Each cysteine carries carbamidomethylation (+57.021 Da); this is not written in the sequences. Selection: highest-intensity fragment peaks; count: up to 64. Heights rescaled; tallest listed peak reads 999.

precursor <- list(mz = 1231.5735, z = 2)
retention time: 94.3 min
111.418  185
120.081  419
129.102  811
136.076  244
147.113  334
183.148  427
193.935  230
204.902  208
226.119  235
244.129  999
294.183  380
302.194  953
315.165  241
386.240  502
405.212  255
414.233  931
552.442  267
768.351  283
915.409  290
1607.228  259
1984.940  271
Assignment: KDAVPLM[+15.9949]TLNEFGDFSEEEFK (0.90)
Modified residues: oxidation on M7; Elemental formula: C110H164N24O38S; Monoisotopic mass: 2461.1359 Da; Mass error: -1.4 ppm; Bonds covered: 7 of 20; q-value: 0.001; Source protein: Cathepsin propeptide inhibitor domain-containing protein (PTTT1_LOCUS477, A0A8J9S156); Protein's organism: Phaeodactylum tricornutum; Measured neutral mass: 2461.132 Da; Order not shown by the fragments: K1-D2, P5-D14, S16-E19
Explained peaks: {"147.113": "y_1", "294.183": "y_2", "768.351": "y_6", "915.409": "y_7", "244.129": "b_2", "315.165": "b_3", "414.233": "b_4", "129.102": "y_1-18", "405.212": "y_3-18", "226.119": "b_2-18", "386.240": "a_4", "120.081": "imm F"}

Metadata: The material is from Phaeodactylum tricornutum. The study provides a reference proteome of the model diatom Phaeodactylum tricornutum under nitrogen shortage. Cells were grown for 7 days in triplicate flasks in nitrogen-rich (10N10P) or nitrate-free (00N10P) artificial seawater medium, and proteomes were compared by label-free quantitative proteomics. Conditions of this sample: strain: Pt1 CCMP2561; material: cells; time: 7 days. The proteins had been digested by trypsin. The measurements used Q Exactive HF as the mass spectrometer and HCD for fragmentation.